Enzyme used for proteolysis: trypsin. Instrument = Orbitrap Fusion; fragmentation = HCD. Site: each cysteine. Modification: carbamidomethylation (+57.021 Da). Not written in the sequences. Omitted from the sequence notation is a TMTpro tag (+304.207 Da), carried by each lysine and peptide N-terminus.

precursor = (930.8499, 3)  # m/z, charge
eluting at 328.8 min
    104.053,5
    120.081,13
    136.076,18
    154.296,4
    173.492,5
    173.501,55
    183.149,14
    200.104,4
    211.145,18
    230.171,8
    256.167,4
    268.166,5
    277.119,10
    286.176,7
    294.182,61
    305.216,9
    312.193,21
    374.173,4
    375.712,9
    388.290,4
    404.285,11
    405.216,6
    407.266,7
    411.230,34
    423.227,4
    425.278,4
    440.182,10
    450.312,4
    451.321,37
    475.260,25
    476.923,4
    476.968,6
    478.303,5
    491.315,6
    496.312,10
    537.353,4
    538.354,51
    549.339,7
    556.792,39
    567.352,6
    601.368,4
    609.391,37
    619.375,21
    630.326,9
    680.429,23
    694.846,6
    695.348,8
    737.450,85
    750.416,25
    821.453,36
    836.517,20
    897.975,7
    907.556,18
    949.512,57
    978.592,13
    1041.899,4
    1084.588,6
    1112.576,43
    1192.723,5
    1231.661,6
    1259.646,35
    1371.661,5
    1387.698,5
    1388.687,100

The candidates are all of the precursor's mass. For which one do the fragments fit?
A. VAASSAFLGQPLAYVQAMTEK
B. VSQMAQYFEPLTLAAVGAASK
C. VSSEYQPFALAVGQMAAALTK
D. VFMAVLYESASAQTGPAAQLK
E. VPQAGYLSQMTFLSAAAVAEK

Chosen: B (VSQMAQYFEPLTLAAVGAASK). b and y ions matched to peaks: 2 for A, 18 for B, 3 for C, 2 for D and 2 for E.

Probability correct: 99%
What each peak is:
| m/z | ion |
|---|---|
| 104.053 | immonium M |
| 120.081 | immonium F |
| 136.076 | immonium Y |
| 183.149 | PL-CO internal |
| 200.104 | AQ internal |
| 211.145 | PL internal |
| 256.167 | LAA internal |
| 268.166 | TLA-H2O internal |
| 277.119 | FE internal |
| 286.176 | TLA internal |
| 294.182 | PLT-H2O internal |
| 305.216 | whole tag |
| 312.193 | PLT internal |
| 374.173 | FEP internal |
| 404.285 | b1 |
| 425.278 | PLTL internal |
| 440.182 | YFE internal |
| 451.321 | y1 |
| 491.315 | b2 |
| 496.312 | PLTLA internal |
| 538.354 | y2 |
| 567.352 | PLTLAA internal |
| 601.368 | b3-H2O |
| 609.391 | y3 |
| 619.375 | b3 |
| 680.429 | y4 |
| 737.450 | y5 |
| 750.416 | b4 |
| 821.453 | b5 |
| 836.517 | y6 |
| 907.556 | y7 |
| 949.512 | b6 |
| 978.592 | y8 |
| 1084.588 | a7 |
| 1112.576 | b7 |
| 1192.723 | y10 |
| 1259.646 | b8 |
| 1371.661 | b9-NH3 |
| 1388.687 | b9 |